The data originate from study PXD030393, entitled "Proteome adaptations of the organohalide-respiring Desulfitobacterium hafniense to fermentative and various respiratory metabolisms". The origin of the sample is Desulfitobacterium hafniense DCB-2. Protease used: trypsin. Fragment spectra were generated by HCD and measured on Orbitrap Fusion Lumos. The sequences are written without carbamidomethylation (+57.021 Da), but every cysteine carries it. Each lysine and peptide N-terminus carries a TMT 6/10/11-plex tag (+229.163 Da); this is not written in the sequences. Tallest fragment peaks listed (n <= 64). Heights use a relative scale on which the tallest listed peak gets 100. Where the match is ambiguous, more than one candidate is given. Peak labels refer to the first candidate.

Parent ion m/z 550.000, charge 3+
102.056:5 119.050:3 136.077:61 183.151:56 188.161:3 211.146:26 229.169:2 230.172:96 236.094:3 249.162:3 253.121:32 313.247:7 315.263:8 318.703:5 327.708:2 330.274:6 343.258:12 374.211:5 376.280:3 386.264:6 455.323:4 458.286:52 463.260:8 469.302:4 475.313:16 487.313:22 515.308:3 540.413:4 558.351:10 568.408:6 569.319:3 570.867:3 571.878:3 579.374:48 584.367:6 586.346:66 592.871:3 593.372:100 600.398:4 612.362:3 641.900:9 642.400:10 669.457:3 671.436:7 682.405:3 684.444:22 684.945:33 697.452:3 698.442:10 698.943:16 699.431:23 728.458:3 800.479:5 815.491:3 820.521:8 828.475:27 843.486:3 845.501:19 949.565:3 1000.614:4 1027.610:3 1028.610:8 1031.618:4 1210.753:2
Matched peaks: 253.12 y2 +YA; 463.26 y4 +PI; 820.52 y5 +K; 949.57 y6 +E; 343.26 b1 +I; 458.29 b2 +D; 586.35 b3 +Q; 699.43 b4 +L; 828.48 b5 +E; 593.37 b6++ +K; 641.90 b7++ +P; 698.44 b8++ +I; 569.32 b3-NH3; 682.41 b4-NH3; 584.37 b6-H2O++; 315.26 a1; 558.35 a3; 671.44 a4; 800.48 a5; 183.15 internal PI-CO; 211.15 internal PI; 374.21 internal PIY; 455.32 internal KP; 469.30 internal EK-H2O; 487.31 internal EK; 568.41 internal KPI; 600.40 internal LEK; 697.45 internal LEKP; 728.46 internal QLEK; 102.06 imm(E); 136.08 imm(Y); 230.17 whole tag; 642.40 b7++ M+1; 698.94 b8++ M+1
Interpretation: IDQLEKPIYA 0.99
Calculated monoisotopic mass: 1646.9649 Da | Share of listed intensity explained: 76% | Cleavages seen: 8 of 9 | Organism: Desulfitobacterium hafniense | Precursor neutral mass: 1646.978 Da